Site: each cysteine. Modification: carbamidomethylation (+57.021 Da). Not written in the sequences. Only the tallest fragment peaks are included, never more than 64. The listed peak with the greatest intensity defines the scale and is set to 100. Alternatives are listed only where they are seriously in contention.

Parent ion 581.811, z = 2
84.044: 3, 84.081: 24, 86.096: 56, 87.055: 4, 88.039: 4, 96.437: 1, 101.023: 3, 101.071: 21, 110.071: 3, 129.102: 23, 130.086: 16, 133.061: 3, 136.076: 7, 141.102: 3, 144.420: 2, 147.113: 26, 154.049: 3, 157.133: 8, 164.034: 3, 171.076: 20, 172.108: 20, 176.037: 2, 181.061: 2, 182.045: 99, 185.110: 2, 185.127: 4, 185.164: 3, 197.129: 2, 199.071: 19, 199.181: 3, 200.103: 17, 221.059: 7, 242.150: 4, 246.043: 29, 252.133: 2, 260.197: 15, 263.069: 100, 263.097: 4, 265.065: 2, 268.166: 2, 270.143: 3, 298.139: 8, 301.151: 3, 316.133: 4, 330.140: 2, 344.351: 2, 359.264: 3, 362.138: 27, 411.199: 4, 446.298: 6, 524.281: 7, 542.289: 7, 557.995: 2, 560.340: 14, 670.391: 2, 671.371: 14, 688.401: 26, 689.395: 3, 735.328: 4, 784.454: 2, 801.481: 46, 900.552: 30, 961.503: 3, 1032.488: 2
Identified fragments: 147.113 (y(1) +K) | 260.197 (y(2) +I) | 359.264 (y(3) +V) | 446.298 (y(4) +S) | 560.340 (y(5) +N) | 688.401 (y(6) +Q) | 801.481 (y(7) +L) | 900.552 (y(8) +V) | 263.069 (b(2) +DM[Oxidation]) | 362.138 (b(3) +V) | 129.102 (y(1)-H2O) | 130.086 (y(1)-NH3) | 670.391 (y(6)-H2O) | 671.371 (y(6)-NH3) | 784.454 (y(7)-NH3) | 199.071 (b(2)-CH4SO) | 298.139 (b(3)-CH4SO) | 88.039 (a(1)) | 242.150 (internal-LQ) | 301.151 (internal-NSV) | 330.140 (internal-QNS) | 84.044 (immonium Q-NH3) | 84.081 (immonium K-NH3) | 86.096 (immonium L/I) | 87.055 (immonium N) | 101.071 (immonium Q)
Likeliest peptide: DM[Oxidation]VLQNSVIK, 99%
Calculated mass: 1161.6064 Da
Share of listed intensity explained: 63%
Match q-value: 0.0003
Residues the ladder does not order: D1-M2

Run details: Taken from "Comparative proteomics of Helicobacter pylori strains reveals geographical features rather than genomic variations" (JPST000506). Sample details: organism: Helicobacter pylori. The proteins were cleaved with trypsin.